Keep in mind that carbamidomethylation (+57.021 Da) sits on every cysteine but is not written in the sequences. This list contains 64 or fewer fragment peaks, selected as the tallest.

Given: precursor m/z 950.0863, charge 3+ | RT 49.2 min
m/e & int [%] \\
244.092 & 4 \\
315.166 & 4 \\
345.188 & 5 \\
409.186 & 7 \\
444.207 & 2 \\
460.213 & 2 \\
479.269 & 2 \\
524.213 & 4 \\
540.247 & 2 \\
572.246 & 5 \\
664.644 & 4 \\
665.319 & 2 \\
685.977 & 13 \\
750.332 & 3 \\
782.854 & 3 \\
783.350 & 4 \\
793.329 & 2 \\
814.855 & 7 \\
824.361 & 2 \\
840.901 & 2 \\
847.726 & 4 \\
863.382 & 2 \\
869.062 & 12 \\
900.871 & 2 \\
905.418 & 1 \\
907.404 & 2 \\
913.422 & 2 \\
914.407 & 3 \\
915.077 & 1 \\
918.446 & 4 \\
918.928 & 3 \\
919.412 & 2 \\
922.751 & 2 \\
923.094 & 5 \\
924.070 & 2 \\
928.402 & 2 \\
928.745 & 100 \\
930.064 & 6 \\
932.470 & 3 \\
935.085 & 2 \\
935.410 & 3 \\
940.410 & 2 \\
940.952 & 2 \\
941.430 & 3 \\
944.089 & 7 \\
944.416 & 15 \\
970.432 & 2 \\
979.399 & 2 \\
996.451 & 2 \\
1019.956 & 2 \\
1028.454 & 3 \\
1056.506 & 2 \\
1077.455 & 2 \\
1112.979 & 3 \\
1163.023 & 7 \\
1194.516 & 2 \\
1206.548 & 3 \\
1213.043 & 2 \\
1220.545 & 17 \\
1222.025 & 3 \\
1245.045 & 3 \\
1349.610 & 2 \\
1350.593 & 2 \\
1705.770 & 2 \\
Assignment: AGDVTYADVRGDEGVAEFSNRDDM(+15.99)SR
How sure: 0.90
Runners-up: -
Modified residues: oxidation on M24
Monoisotopic mass: 2847.2366 Da
From protein: Similar to arginine/serine-rich splicing factor 7 (Esi_0638_0002, D7G5E4)
Species: Ectocarpus siliculosus
Stretches of unproven order: A1-G2, V4-T5, Y6-D8, V9-R10, G11-D12, G14-E17, F18-S19, N20-D22, M24-R26
What each peak is:
| m/z | ion |
|---|---|
| 244.092 | b3 |
| 345.188 | y3-CH4SO |
| 409.186 | y3 |
| 444.207 | b5 |
| 460.213 | y4-CH4SO |
| 524.213 | y4 |
| 540.247 | y9-CH4SO++ |
| 572.246 | y9++ |
| 750.332 | y13++ |
| 782.854 | y14-CH4SO++ |
| 783.350 | y14-CH4SO++ isotope |
| 793.329 | b8 |
| 814.855 | y14++ |
| 869.062 | y23+++ |
| 900.871 | y16++ |
| 907.404 | y24+++ |
| 928.745 | precursor-CH4SO+++ |
| 944.089 | precursor-H2O+++ |
| 944.416 | precursor-NH3+++ |
| 970.432 | b19++ |
| 979.399 | y8-NH3 |
| 1019.956 | y18-NH3++ |
| 1028.454 | y18++ |
| 1077.455 | y19-NH3++ |
| 1112.979 | y20-NH3++ |
| 1163.023 | b22++ |
| 1194.516 | y21-NH3++ |
| 1220.545 | b12 |
| 1245.045 | y22-NH3++ |
| 1349.610 | b13 |
| 1705.770 | b17 |

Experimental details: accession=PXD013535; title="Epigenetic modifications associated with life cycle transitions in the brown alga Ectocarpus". Sample origin: Ectocarpus siliculosus. Sample details: strain: Ec32; material: histones from isolated nuclei; extract: acid-extracted histones, SDS-PAGE gel band, protease digest. The enzyme used for digestion was trypsin. The mass spectrometer used was Q Exactive HF-X, with HCD as the fragmentation method.